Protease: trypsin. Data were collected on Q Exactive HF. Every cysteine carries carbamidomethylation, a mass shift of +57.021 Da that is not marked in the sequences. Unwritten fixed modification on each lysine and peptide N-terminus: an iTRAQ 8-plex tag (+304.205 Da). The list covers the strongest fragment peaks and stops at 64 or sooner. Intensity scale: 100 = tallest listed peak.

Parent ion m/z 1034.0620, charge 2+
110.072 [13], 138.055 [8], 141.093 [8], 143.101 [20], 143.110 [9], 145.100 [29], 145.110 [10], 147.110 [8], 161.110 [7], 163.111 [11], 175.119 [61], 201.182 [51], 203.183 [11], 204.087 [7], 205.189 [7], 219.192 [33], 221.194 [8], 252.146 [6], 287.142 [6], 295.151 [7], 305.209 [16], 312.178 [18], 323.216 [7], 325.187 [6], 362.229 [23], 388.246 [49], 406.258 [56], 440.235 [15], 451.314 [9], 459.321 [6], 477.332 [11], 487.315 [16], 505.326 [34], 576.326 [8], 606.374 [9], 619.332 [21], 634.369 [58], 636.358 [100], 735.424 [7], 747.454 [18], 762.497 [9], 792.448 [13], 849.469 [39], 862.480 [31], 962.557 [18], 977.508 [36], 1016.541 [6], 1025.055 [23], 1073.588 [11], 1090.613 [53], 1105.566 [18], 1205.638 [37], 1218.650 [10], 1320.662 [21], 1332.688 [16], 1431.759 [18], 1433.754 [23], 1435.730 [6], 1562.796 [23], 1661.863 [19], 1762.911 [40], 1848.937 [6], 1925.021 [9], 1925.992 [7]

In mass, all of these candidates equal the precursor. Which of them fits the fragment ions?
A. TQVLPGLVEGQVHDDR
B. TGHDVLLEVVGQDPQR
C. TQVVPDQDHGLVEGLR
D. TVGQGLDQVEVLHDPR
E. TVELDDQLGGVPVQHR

Answer: E
Tally of matched b and y ions: 3 for A, 3 for B, 3 for C, 5 for D and 24 for E.

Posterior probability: 0.99
Assignments: 110.072 H immonium, 175.119 y1, 295.151 y2-NH3, 312.178 y2, 325.187 PVQ internal, 406.258 b1, 440.235 y3, 477.332 a2, 487.315 b2-H2O, 505.326 b2, 606.374 a3, 619.332 y5-NH3, 634.369 b3, 636.358 y5, 735.424 y6, 747.454 b4, 792.448 y7, 849.469 y8, 862.480 b5, 962.557 y9, 977.508 b6, 1025.055 prec-H2O²⁺, 1073.588 y10-NH3, 1090.613 y10, 1105.566 b7, 1205.638 y11, 1218.650 b8, 1320.662 y12, 1332.688 b10, 1431.759 b11, 1433.754 y13, 1562.796 y14, 1661.863 y15